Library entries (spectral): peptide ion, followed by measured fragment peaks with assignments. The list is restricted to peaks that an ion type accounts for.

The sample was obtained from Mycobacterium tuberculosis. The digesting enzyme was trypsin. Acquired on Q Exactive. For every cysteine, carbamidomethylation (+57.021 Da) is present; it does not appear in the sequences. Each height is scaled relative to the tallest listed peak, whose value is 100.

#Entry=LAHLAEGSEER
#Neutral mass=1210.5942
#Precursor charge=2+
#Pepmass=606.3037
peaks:
158.092 [25] (y1-NH3), 175.118 [70] (y1), 223.155 [25] (int HL-CO),
251.151 [31] (int HL), 304.162 [20] (y2), 322.189 [96] (b3),
577.262 [35] (y5), 706.303 [27] (y6), 777.334 [100] (y7),
890.405 [86] (y8)
Conf.: 0.99

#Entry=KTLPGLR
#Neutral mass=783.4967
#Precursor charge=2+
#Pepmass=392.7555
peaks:
158.094 [32] (y1-NH3), 175.121 [95] (y1), 425.248 [32] (y4-NH3),
442.274 [100] (y4), 555.362 [68] (y5), 656.414 [84] (y6)
Conf.: 0.99